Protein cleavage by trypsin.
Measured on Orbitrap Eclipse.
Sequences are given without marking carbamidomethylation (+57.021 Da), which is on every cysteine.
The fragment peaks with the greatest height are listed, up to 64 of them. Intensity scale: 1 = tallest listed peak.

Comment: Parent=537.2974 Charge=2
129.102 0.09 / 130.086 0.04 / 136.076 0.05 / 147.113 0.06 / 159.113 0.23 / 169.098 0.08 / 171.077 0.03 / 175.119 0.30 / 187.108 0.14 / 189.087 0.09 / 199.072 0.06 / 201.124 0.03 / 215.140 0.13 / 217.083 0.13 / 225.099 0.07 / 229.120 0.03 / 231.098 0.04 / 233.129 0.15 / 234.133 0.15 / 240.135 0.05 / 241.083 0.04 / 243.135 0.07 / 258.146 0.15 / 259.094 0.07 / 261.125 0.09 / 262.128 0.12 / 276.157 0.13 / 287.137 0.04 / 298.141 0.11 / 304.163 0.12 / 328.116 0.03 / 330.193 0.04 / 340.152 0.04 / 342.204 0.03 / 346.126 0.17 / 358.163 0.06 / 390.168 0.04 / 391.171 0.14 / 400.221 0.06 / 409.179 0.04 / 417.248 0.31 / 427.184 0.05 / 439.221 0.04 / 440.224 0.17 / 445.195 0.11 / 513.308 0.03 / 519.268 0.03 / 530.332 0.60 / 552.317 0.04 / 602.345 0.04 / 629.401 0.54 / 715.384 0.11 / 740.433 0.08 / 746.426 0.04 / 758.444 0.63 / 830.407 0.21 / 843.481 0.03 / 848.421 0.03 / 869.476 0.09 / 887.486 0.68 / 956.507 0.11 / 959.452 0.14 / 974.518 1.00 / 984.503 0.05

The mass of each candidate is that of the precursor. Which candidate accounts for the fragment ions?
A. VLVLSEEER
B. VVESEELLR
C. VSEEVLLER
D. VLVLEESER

C
Series b and y, matched ions: 3 for A, 4 for B, 10 for C and 3 for D.

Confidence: 99%
Identified fragments:
y1	175.119
y2	304.163
y3	417.248
y4	530.332
y5	629.401
y6	758.444
y7	887.486
y8	974.518
b2	187.108
b4	445.195
y2-NH3	287.137
y3-NH3	400.221
y4-NH3	513.308
y6-H2O	740.433
y7-H2O	869.476
y8-H2O	956.507
b2-H2O	169.098
b3-H2O	298.141
b4-H2O	427.184
a2	159.113
int SE-CO	189.087
int SE-H2O	199.072
int EV-CO	201.124
int SE	217.083
int EV	229.120
int EE-CO	231.098
int EE-H2O	241.083
int EE	259.094
int SEE-H2O	328.116
int EVL	342.204
int SEE	346.126
Another precursor seems to contribute: IEDYTYLR (2+), giving b2 243.135, b3 358.163, y4 552.317, y5 715.384, y6 830.407, y7 959.452